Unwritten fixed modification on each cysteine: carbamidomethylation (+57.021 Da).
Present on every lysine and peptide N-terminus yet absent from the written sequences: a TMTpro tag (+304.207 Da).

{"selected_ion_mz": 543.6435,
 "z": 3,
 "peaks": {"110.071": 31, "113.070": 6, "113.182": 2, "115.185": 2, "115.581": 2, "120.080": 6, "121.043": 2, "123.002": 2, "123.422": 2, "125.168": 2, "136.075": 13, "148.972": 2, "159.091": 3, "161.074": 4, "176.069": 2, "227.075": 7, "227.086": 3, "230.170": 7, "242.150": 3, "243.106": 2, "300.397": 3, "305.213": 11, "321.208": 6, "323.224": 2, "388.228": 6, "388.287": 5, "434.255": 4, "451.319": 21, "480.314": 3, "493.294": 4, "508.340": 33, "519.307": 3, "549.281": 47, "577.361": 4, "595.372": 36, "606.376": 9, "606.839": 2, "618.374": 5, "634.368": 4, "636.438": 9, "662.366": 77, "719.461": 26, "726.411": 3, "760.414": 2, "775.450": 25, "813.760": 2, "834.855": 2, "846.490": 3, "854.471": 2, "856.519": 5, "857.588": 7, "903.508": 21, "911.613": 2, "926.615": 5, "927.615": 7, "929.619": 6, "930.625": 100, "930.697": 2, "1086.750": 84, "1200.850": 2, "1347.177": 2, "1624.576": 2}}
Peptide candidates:
1. EDILAGMSGK, 0.99
Modifications: only the fixed ones
Calculated mass: 1627.9100 Da
Mass error: -0.8 ppm
Explained intensity: 41%
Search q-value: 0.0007
Protein: DNA topoisomerase 2 (Top2b, A0A8I5Y7L4)
Taxon: Rattus norvegicus
Observed mass: 1627.909 Da
Residues the ladder does not order: none
Explained peaks:
- 451.319: y1
- 508.340: y2
- 595.372: y3
- 726.411: y4
- 854.471: y6
- 434.255: b1
- 549.281: b2
- 662.366: b3
- 775.450: b4
- 846.490: b5
- 903.508: b6
- 577.361: y3-H2O
- 634.368: a3
- 242.150: int. LAG
- 305.213: whole tag

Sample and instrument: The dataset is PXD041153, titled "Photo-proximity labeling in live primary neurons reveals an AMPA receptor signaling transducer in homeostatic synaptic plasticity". The analysed material came from Rattus norvegicus. Recorded for this sample: material: primary neurons. For digestion, trypsin was used. Recorded on Orbitrap Exploris 480. Processing: isotope clusters collapsed and converted to charge 1; other peaks left as measured.